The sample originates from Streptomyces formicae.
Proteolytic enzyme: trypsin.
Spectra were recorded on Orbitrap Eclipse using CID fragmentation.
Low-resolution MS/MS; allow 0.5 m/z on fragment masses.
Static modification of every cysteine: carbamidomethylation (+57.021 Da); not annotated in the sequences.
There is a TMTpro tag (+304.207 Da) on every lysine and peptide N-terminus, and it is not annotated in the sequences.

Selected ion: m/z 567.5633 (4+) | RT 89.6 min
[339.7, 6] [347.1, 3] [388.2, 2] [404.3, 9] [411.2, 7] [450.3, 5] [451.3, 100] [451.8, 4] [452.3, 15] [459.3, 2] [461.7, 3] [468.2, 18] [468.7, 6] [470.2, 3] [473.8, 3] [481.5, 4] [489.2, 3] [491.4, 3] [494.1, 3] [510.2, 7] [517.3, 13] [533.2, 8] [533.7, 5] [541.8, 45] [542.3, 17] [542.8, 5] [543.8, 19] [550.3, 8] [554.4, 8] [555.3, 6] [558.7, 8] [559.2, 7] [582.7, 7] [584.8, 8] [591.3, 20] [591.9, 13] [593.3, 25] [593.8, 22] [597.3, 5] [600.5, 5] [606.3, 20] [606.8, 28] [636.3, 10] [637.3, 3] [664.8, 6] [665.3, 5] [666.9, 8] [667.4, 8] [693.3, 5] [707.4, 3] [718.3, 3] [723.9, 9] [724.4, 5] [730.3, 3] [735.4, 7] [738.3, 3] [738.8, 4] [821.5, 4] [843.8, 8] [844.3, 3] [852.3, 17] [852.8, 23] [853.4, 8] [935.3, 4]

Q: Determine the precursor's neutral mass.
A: Taking the proton mass 1.00728 off the m/z and then multiplying by 4 gives 2266.224 Da.

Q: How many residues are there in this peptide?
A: Length: 14 residues.

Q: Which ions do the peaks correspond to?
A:
  451.3 y1 +K
  543.8 y6^2
  593.3 y7^2 +V
  666.9 y8^2 +F
  723.9 y9^2 +N
  404.3 b1 +V
  491.4 b2 +S
  693.3 b4 +SD
  821.5 b5 +Q
  541.8 b7^2 +NF
  591.3 b8^2 +V
  852.8 b12^2

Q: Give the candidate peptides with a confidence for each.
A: VSSDQNFVFFNNLK, probability 99%

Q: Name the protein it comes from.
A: Tellurium resistance protein TerD (KY5_2444c, A0A291Q782), residues 54 to 67.

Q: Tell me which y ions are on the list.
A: y1, y6, y7, y8 and y9.